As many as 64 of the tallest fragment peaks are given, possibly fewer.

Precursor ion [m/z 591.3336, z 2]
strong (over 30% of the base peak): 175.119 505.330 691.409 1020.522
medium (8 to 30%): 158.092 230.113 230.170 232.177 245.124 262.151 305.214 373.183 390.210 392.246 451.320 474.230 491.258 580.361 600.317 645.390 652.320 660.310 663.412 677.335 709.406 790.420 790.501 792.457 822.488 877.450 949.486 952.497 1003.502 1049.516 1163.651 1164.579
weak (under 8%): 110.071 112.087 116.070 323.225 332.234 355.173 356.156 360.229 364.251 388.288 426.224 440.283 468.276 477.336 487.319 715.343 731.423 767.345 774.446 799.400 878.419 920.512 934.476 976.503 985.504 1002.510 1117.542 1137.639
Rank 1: (tmtpro)-SLWTQSR (99%)
Chemical formula: C46[13C]7H85N13[15N]2O15
Theoretical neutral mass: 1180.6525 Da
Error: +0.1 ppm
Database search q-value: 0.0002
Protein match: LIM domain and actin-binding protein 1 (Lima1, Q9ERG0)
Observed mass: 1180.653 Da
Annotation:
* 112.087 = immonium R-NH3
* 158.092 = y1-NH3
* 175.119 = y1
* 230.113 = int TQ
* 245.124 = y2-NH3
* 262.151 = y2
* 305.214 = whole tag
* 364.251 = a1
* 373.183 = y3-NH3
* 390.210 = y3
* 392.246 = b1
* 474.230 = y4-NH3
* 477.336 = a2
* 487.319 = b2-H2O
* 491.258 = y4
* 505.330 = b2
* 660.310 = y5-NH3
* 663.412 = a3
* 677.335 = y5
* 691.409 = b3
* 774.446 = b4-H2O
* 790.420 = y6
* 792.457 = b4
* 920.512 = b5

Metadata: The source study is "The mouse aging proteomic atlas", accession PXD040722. Taxon: Mus musculus. Experimental condition: strain: C57BL/6J; genotype: wild type; mixed in run: ages 6, 15, 24 and 30 months. The peptides come from proteins digested with trypsin. The instrument was Orbitrap Fusion Lumos.